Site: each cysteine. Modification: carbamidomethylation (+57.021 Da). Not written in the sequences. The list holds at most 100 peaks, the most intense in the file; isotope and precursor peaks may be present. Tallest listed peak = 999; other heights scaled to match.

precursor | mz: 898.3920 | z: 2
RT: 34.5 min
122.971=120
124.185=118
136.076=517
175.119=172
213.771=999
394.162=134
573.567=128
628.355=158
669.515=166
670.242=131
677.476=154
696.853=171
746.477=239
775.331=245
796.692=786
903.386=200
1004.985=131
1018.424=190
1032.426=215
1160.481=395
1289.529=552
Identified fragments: 175.119 is y1 +R, 775.331 is y7, 903.386 is y8 +Q, 1032.426 is y9 +E, 1160.481 is y10 +Q, 1289.529 is y11 +E, 394.162 is b3 +ETY, 136.076 is imm. Y
Candidate peptides: {"ETYIEQEQGENANDR": "very strong, 99%"}
PTMs: none
Theoretical neutral mass: 1794.7656 Da
Organism: Mus musculus
Residues whose order the peaks leave open: E1-Y3, G9-D14

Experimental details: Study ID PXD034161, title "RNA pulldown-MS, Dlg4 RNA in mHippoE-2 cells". Taxonomy: Mus musculus. The sample: strain: mHippoE-2; material: hippocampal cell line lysate; extract: RNA pulldown, streptavidin-agarose, biotin elution. The proteins had been digested by trypsin. Spectrometer: Q Exactive HF.